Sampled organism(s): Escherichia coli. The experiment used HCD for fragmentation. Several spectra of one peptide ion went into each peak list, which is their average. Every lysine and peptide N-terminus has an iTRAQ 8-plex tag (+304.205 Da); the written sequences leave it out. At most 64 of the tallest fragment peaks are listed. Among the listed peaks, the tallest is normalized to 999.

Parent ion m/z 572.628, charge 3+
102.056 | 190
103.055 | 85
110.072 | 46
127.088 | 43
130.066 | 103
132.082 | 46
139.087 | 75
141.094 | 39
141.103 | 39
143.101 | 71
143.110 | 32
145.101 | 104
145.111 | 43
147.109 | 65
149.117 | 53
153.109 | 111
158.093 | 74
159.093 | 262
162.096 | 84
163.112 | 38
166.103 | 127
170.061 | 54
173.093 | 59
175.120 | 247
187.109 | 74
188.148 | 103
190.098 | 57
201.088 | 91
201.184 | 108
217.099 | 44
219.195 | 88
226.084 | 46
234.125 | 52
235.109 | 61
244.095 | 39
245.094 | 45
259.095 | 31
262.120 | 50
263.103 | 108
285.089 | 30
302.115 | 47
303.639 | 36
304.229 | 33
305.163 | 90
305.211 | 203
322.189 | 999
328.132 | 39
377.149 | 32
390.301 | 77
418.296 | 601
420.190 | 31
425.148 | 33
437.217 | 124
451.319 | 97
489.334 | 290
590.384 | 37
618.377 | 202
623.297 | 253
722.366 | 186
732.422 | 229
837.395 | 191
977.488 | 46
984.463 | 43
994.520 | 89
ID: IAENFDVWDFR
Probability correct: 0.99
Close rivals: none
Mods: only the fixed ones; Matched intensity: 71%; Cleavages seen: 10 of 10; Protein match: Methylglyoxal reductase DkgA (dkgA, Q46857); Residues: 238-248; Order not shown by the fragments: none
Ions assigned: 102.06 -> imm(E), 158.09 -> y1-NH3, 159.09 -> imm(W), 173.09 -> int AE-CO, 175.12 -> y1, 201.09 -> int AE, 226.08 -> int EN-H2O, 234.13 -> int NF-CO, 235.11 -> int FD-CO, 244.10 -> int EN, 262.12 -> int NF, 263.10 -> int FD, 302.12 -> int WD, 303.64 -> y4-NH3^2, 305.16 -> y2-NH3, 305.21 -> cleaved tag, 322.19 -> y2, 377.15 -> int NFD, 390.30 -> a1, 418.30 -> b1, 420.19 -> y3-NH3, 437.22 -> y3, 489.33 -> b2, 590.38 -> a3, 618.38 -> b3, 623.30 -> y4, 722.37 -> y5, 732.42 -> b4, 837.40 -> y6, 977.49 -> b6-NH3, 984.46 -> y7, 994.52 -> b6